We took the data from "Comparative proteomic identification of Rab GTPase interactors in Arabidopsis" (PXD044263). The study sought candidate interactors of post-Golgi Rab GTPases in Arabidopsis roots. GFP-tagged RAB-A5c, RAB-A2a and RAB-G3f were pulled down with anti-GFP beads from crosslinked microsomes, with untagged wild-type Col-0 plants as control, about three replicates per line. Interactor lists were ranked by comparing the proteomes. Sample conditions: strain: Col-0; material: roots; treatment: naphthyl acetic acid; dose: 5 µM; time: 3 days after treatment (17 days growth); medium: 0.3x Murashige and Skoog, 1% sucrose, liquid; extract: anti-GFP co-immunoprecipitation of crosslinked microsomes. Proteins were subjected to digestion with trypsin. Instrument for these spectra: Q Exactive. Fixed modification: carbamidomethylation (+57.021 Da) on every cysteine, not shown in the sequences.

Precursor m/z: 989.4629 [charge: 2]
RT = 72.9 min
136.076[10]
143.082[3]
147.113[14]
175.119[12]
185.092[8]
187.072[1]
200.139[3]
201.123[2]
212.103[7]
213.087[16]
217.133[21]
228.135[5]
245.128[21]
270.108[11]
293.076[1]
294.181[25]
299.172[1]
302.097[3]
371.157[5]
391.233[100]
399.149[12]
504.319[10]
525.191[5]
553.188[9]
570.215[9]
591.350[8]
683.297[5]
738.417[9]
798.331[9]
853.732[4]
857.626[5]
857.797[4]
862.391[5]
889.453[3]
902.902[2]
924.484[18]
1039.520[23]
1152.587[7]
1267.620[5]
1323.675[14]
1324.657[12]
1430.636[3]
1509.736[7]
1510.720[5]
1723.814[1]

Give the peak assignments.
b2 = 143.082, y1 = 147.113, internal-PD-CO = 185.092, internal-GE = 187.072, internal-NL-CO = 200.139, internal-SL = 201.123, internal-NP = 212.103, internal-PD = 213.087, internal-PF-CO = 217.133, internal-NL = 228.135, internal-PF = 245.128, internal-PDG = 270.108, y2 = 294.181, internal-DGE = 302.097, y3 = 391.233, internal-PDGE = 399.149, y4 = 504.319, internal-PDGEGN = 570.215, y5 = 591.350, y6 = 738.417, y8 = 924.484, y9 = 1039.520, y10 = 1152.587, y12 = 1323.675, y14 = 1509.736

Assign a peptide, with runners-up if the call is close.
AANPDGEGNLDGEFSLPFK (very strong, 99%)

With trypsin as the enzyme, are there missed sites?
Count: 0.

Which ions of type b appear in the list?
b2.

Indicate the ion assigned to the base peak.
m/z 391.233 is labelled y3, which refers to the last 3 residues (PFK), charge 1+.

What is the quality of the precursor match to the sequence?
From the calculated m/z, 989.4631, an error of -0.2 ppm follows.